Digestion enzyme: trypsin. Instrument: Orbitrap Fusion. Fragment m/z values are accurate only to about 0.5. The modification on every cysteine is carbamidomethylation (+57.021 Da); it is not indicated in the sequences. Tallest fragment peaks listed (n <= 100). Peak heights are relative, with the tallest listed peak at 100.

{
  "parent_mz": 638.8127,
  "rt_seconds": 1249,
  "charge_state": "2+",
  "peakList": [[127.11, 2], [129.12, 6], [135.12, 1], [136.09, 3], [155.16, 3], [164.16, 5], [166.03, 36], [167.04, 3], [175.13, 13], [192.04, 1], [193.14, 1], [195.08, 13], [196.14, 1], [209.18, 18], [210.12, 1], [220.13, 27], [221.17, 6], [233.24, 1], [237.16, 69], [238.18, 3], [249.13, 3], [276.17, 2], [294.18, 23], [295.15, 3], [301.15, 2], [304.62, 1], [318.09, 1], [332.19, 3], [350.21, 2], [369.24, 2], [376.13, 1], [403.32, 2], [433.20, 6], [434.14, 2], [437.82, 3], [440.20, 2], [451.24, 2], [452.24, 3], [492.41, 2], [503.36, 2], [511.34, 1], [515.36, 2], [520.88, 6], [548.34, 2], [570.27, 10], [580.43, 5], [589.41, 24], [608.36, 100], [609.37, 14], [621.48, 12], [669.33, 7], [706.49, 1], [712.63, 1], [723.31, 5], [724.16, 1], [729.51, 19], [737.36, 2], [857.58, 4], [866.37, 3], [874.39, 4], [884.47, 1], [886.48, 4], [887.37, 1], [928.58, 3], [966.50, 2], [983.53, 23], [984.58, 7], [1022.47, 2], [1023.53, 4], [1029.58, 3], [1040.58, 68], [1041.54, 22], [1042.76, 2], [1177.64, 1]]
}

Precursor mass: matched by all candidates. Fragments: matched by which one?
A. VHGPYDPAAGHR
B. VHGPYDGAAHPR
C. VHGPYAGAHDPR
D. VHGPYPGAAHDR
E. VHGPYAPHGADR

Best fit: A
How many b and y ions does each candidate match? 17 for A, 15 for B, 12 for C, 11 for D and 11 for E.

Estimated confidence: very high
Identified fragments: 136.09 -> imm(Y) | 175.13 -> y1 | 209.18 -> a2 | 220.13 -> b2-17 | 237.16 -> b2 | 276.17 -> b3-18 | 294.18 -> b3 | 369.24 -> y3 | 511.34 -> y5 | 520.88 -> y10^2 | 589.41 -> y11^2 | 608.36 -> y6 | 609.37 -> y6 iso1 | 669.33 -> b6 | 723.31 -> y7 | 724.16 -> y7 iso1 | 886.48 -> y8 | 887.37 -> y8 iso1 | 983.53 -> y9 | 984.58 -> y9 iso1 | 1023.53 -> y10-17 | 1040.58 -> y10 | 1041.54 -> y10 iso1